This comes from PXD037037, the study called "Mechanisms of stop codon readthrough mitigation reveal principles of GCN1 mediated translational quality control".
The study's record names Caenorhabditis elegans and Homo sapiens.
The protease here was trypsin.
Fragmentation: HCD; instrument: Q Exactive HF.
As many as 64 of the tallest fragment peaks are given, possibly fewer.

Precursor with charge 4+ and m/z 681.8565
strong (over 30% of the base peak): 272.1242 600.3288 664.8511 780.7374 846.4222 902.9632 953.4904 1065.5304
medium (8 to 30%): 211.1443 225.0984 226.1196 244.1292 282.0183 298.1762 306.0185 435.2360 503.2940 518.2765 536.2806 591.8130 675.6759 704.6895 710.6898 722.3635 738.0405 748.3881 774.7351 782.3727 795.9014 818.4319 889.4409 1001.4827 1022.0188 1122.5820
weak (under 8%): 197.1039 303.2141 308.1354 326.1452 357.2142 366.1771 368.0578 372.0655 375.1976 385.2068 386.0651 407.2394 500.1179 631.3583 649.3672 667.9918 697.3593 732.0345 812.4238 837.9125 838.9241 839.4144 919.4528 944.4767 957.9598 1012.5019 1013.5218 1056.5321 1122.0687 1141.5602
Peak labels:
| m/z | ion |
|---|---|
| 303.2141 | y(2) +RK |
| 503.2940 | y(4) +AE |
| 818.4319 | y(7) +VTD |
| 600.3288 | y(10)²⁺ +PRQ |
| 664.8511 | y(11)²⁺ +E |
| 722.3635 | y(12)²⁺ +D |
| 795.9014 | y(13)²⁺ +F |
| 846.4222 | y(14)²⁺ +T |
| 902.9632 | y(15)²⁺ +I |
| 953.4904 | y(16)²⁺ +T |
| 1022.0188 | y(17)²⁺ +H |
| 1065.5304 | y(18)²⁺ +S |
| 710.6898 | y(18)³⁺ |
| 1122.0687 | y(19)²⁺ +L |
| 748.3881 | y(19)³⁺ |
| 780.7374 | y(20)³⁺ +P |
| 272.1242 | b(3) +GDV |
| 385.2068 | b(4) +L |
| 591.8130 | y(10)-NH3²⁺ |
| 837.9125 | y(14)-NH3²⁺ |
| 944.4767 | y(16)-H2O²⁺ |
| 1056.5321 | y(18)-H2O²⁺ |
| 244.1292 | a(3) |
| 357.2142 | a(4) |
| 197.1039 | int(SH-CO) |
| 211.1443 | int(LP) |
| 225.0984 | int(SH) |
| 298.1762 | int(PLS) |
| 308.1354 | int(SHT-H2O) |
| 326.1452 | int(SHT) |
| 435.2360 | int(PLSH) |
| 536.2806 | int(PLSHT) |
| 649.3672 | int(PLSHTI) |
| 697.3593 | int(PRQVTD) |
Candidates, best first:
1. GDVLPLSHTITFDEPRQVTDAERK - almost certain
Mods: none; Theoretical neutral mass: 2723.3879 Da; Intensity explained: 74%; Backbone bonds with an ion: 15 of 23; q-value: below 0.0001; From protein: Large ribosomal subunit protein eL13 (rpl-13, P91128); Precursor neutral mass: 2723.397 Da; Order taken from the database: G1-V3, P15-Q17, V18-D20, A21-E22, R23-K24